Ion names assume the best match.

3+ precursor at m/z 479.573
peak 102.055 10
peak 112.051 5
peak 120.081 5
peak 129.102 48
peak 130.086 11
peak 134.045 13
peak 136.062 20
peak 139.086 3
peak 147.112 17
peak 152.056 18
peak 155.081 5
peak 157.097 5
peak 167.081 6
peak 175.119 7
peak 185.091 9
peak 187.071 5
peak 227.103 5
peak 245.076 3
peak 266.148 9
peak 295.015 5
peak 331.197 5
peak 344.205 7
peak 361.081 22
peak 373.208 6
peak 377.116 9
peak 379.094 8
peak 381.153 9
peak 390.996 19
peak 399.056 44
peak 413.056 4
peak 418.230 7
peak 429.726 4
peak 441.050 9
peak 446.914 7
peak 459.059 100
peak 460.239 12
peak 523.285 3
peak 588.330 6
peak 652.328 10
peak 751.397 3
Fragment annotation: y1+ (147.112); y3+ (373.208); y4+ (460.239); y5+ (588.330); y6++ (344.205); y1-H2O+ (129.102); y1-NH3+ (130.086); b2-H3PO4+ (167.081); b3-H3PO4+ (266.148); b5-H3PO4+ (523.285); b6-H3PO4+ (652.328); b7-H3PO4+ (751.397); p-H3PO4+++ (446.914); Imm-E (102.055)
Proposed peptide: S[+79.9663]PVKEEVKSPEK, 0.99
PTMs: phosphorylation on S1 | Chemical formula: C59H102N15O24P | Monoisotopic mass: 1435.6960 Da | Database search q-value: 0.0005 | Precursor neutral mass: 1435.697 Da

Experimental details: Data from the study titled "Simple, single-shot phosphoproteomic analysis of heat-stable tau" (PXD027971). The study covers Macaca mulatta and Rattus norvegicus. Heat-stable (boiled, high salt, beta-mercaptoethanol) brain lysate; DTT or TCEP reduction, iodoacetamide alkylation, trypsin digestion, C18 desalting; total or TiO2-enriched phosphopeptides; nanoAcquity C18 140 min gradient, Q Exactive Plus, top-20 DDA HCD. Recorded for this sample: material: dorsolateral prefrontal cortex; time: 15.5 years of age; age group: young; extract: heat-stable fraction, TiO2 phosphopeptide enrichment. The peptides come from proteins digested with trypsin.